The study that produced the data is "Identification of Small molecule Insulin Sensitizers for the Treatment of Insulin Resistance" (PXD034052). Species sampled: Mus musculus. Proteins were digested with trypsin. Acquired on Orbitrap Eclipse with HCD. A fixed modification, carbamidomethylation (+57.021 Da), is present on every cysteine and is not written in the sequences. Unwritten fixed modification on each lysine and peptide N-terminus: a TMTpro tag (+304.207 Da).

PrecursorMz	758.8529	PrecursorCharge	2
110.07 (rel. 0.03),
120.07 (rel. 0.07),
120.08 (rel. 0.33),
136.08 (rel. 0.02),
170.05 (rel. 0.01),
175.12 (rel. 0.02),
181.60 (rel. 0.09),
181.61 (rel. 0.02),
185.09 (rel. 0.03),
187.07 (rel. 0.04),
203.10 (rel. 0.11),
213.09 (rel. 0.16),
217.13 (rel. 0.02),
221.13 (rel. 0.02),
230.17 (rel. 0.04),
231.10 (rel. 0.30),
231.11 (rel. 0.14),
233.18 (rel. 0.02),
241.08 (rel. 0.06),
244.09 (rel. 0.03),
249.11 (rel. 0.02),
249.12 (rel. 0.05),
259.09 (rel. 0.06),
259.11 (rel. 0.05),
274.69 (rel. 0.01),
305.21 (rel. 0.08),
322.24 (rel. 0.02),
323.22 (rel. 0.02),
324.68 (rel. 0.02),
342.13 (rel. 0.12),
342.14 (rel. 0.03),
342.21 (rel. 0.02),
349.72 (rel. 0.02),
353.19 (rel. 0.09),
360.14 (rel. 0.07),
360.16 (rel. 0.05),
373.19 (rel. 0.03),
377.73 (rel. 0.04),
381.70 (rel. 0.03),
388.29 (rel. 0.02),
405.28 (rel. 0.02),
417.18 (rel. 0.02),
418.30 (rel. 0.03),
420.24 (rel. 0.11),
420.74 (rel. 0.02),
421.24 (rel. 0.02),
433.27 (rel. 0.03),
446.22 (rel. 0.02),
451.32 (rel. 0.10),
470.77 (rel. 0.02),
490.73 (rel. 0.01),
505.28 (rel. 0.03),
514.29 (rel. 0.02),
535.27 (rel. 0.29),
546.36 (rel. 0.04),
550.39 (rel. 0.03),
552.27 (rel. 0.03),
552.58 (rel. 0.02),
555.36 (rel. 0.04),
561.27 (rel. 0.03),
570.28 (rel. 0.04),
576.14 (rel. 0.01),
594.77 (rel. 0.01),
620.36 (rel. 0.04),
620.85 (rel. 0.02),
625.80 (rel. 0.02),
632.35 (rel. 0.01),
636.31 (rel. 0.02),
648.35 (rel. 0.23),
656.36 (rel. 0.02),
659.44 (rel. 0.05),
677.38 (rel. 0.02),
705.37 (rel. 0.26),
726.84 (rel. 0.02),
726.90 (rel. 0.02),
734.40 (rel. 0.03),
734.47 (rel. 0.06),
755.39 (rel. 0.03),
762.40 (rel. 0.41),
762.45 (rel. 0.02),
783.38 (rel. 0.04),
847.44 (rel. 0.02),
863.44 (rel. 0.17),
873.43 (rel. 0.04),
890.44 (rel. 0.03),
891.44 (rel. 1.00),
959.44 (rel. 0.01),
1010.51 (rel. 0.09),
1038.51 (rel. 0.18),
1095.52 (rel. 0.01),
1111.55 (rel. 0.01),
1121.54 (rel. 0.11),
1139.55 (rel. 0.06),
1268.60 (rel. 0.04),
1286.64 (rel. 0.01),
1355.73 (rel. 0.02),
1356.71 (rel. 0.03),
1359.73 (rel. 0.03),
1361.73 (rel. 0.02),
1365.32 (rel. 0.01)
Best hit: DDLGGEFTEET
Confidence: 99%
Lower-ranked matches: n/a
Monoisotopic mass: 1515.6901 Da | Mass error: +0.7 ppm | Matched intensity: 66% | Backbone bonds with an ion: 10 of 10 | Protein match: Collagen alpha-1(V) chain (Col5a1, O88207) | Species: Mus musculus | Cleavage: one end was not made by the enzyme | Order taken from the database: none
Explained peaks:
120.07 → y1
120.08 → immonium F
187.07 → GE internal
221.13 → FT-CO internal
231.10 → y2-H2O
231.11 → FT-H2O internal
241.08 → EE-H2O internal
244.09 → GGE internal
249.11 → y2
249.12 → FT internal
259.09 → EE internal
305.21 → cleaved tag
360.14 → y3-H2O
420.24 → b1
535.27 → b2
620.36 → a3
648.35 → b3
677.38 → a4
705.37 → b4
734.40 → a5
762.40 → b5
863.44 → a6
873.43 → b6-H2O
891.44 → b6
1010.51 → a7
1038.51 → b7
1111.55 → a8
1121.54 → b8-H2O
1139.55 → b8
1268.60 → b9